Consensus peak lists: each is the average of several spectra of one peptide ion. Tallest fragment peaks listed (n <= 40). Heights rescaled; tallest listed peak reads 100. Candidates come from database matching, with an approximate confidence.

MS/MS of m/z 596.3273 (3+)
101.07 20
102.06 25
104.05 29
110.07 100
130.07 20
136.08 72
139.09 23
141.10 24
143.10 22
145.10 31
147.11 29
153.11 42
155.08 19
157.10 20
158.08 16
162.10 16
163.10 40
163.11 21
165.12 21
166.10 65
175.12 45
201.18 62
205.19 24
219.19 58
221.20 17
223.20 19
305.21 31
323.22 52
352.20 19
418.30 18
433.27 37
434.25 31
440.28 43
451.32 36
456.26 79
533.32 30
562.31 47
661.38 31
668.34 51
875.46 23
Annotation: 175.12 (y1 +R), 456.26 (y4 +SPP), 668.34 (y6 +PD), 434.25 (b1 +(itraq8)-E), 562.31 (b2 +Q), 661.38 (b3 +V), 352.20 (y3-NH3), 875.46 (b5-H2O), 101.07 (Imm-Q), 102.06 (Imm-E), 104.05 (Imm-M), 305.21 (intact tag)
Proposed sequence: (itraq8)-EQVMTILPDSPPR - 99%
Mods: an iTRAQ 8-plex tag on the N-terminus | Monoisotopic mass: 1785.9602 Da | Backbone bonds with an ion: 6 of 12 | Source protein: Acyl carrier protein phosphodiesterase (acpH, P21515) | Location: 107-119 | Order not fixed by the main ion series: M4-L7, P8-D9, S10-P12

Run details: The sample material stems from Escherichia coli. These are HCD spectra.